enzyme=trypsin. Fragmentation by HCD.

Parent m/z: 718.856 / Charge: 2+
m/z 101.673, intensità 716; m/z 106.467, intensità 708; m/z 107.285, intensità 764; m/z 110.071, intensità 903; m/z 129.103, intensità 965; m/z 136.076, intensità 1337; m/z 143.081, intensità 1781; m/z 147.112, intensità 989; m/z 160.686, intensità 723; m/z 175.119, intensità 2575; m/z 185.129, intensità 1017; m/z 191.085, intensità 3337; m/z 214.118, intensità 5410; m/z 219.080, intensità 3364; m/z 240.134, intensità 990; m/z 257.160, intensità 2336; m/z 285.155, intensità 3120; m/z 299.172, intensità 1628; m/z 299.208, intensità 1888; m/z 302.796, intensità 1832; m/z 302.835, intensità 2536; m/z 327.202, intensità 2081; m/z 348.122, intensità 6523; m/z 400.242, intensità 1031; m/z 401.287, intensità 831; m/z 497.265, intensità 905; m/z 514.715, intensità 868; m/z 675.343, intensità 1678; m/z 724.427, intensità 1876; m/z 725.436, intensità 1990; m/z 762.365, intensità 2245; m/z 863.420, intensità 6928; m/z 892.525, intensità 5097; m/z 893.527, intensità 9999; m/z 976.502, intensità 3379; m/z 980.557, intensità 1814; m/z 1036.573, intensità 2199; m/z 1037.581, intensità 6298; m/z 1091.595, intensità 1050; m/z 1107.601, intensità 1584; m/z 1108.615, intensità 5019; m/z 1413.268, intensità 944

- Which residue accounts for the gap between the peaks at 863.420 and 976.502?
  Spacing 113.082 -> leucine or isoleucine (L/I), residue mass 113.084.

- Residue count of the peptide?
  A total of 13 residues.

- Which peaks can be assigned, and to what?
  y1 +R 175.12
y8 863.42
y9 +L 976.50
b2 +SM 219.08
b3 +E 348.12
b6 +LLT 675.34
b7 +S 762.37
a2 191.09

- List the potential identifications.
  * SMELLTSSLNEGR 99%
Probably co-isolated: GGVIAGSPAPPELIR, charge 2, m/z 717.41; its peaks: b3 214.12, b4 327.20, y3 401.29, y8 892.53, y10 1036.57